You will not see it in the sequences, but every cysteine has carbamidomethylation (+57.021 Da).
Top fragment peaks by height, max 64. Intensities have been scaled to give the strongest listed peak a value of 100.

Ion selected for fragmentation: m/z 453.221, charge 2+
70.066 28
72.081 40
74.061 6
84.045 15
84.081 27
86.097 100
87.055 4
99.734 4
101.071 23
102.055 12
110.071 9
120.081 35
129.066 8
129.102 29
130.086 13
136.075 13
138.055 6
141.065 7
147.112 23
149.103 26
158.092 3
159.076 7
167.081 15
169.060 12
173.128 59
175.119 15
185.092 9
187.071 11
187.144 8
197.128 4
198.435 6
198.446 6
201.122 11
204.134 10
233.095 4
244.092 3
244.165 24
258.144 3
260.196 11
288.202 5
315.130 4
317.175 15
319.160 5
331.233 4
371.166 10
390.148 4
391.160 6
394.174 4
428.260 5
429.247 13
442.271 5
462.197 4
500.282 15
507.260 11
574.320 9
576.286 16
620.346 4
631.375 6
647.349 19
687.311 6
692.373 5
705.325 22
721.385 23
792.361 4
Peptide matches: {"TVEAWDGK": "99%"}
Mods: none | Formula: C40H60N10O14 | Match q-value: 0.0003 | Taxon: Schistosoma mansoni | Order taken from the database: T1-V2, E3-W5
Peaks accounted for: 147.11 (y1), 204.13 (y2), 319.16 (y3), 705.33 (y6), 201.12 (b2), 129.10 (y1-H2O), 130.09 (y1-NH3), 687.31 (y6-H2O), 74.06 (a1), 173.13 (a2), 72.08 (Imm-V), 84.05 (Imm-E-H2O), 84.08 (Imm-K-NH3), 102.06 (Imm-E)

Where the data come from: Taxonomy: Schistosoma mansoni. Experimental condition: material: esophageal fragment of adult worm; time: adult, 45 days after mouse infection. Enzymatic digestion was performed using trypsin. The mass spectrometer used for acquisition was Q Exactive HF.